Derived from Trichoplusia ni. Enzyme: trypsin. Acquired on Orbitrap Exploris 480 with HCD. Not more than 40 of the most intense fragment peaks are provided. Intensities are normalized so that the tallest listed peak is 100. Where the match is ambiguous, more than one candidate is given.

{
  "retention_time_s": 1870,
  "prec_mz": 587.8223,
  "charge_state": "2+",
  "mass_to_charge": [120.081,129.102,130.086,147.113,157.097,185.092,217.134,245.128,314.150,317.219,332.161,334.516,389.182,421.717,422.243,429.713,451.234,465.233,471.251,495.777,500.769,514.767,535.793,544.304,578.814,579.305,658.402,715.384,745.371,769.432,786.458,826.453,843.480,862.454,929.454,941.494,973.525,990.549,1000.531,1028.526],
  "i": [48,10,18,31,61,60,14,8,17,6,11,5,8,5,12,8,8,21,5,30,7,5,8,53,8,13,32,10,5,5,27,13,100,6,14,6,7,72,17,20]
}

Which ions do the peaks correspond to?
F immonium = 120.081 | y1-H2O = 129.102 | y1-NH3 = 130.086 | y1 = 147.113 | a2 = 157.097 | b2 = 185.092 | PF-CO internal = 217.134 | PF internal = 245.128 | b3-H2O = 314.150 | y3 = 317.219 | b3 = 332.161 | b4 = 389.182 | y8^2 = 422.243 | b8^2 = 429.713 | b9^2 = 465.233 | y9^2 = 495.777 | b10^2 = 514.767 | y10-NH3^2 = 535.793 | y10^2 = 544.304 | precursor-H2O^2 = 578.814 | precursor-NH3^2 = 579.305 | y6 = 658.402 | y7-NH3 = 769.432 | y7 = 786.458 | y8-NH3 = 826.453 | y8 = 843.480 | b9 = 929.454 | y9-NH3 = 973.525 | y9 = 990.549 | a10 = 1000.531 | b10 = 1028.526

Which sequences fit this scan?
SPFGQANRAVK (99%)

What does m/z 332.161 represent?
The m/z 332.161 peak is b3, meaning the first 3 residues (SPF), charge 1+.

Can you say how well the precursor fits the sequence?
+3.9 ppm, based on a calculated m/z of 587.8200.

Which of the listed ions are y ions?
y1, y3, y6, y7, y8, y9 and y10.

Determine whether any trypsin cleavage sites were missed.
The count is 1, after R8.